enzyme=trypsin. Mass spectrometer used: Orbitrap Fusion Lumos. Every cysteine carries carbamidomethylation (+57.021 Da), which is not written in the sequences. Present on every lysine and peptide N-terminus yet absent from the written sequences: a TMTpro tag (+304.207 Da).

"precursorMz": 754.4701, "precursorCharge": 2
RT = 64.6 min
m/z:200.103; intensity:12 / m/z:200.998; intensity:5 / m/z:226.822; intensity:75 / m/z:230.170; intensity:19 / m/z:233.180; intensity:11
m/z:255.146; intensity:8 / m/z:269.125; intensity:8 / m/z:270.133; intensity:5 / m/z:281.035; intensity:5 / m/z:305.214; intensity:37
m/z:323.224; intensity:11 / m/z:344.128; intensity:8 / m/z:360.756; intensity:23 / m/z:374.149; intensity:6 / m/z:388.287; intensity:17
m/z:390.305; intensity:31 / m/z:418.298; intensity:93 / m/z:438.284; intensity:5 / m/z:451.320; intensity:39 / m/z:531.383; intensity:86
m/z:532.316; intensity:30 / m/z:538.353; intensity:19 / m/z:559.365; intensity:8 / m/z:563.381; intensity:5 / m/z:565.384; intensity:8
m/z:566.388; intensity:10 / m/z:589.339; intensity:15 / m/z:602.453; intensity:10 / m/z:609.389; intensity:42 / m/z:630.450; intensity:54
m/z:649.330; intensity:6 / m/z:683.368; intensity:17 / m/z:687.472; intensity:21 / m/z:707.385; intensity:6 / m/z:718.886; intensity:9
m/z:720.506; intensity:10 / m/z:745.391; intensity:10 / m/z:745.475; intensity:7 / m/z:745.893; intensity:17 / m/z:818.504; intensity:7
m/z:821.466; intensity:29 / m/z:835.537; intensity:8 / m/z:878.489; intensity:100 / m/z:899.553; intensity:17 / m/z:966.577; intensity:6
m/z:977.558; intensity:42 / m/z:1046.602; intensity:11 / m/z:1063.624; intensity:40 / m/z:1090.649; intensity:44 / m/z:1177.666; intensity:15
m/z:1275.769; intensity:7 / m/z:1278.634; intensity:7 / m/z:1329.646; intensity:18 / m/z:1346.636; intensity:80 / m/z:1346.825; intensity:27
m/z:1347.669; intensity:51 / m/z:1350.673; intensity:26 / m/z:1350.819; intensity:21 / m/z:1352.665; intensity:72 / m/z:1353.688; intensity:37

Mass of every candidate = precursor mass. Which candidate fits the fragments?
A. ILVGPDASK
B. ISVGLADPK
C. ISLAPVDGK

A fits best.

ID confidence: secure
Assigned peaks: y6 878.489 | b1 418.298 | b2 531.383 | b3 630.450 | y8 1090.649 | y3 609.389 | y7 977.558 | y1 451.320 | tag ion 305.214 | a1 390.305 | y5 821.466 | b4 687.472 | y2 538.353 | b6 899.553 | a3 602.453 | y4-17 707.385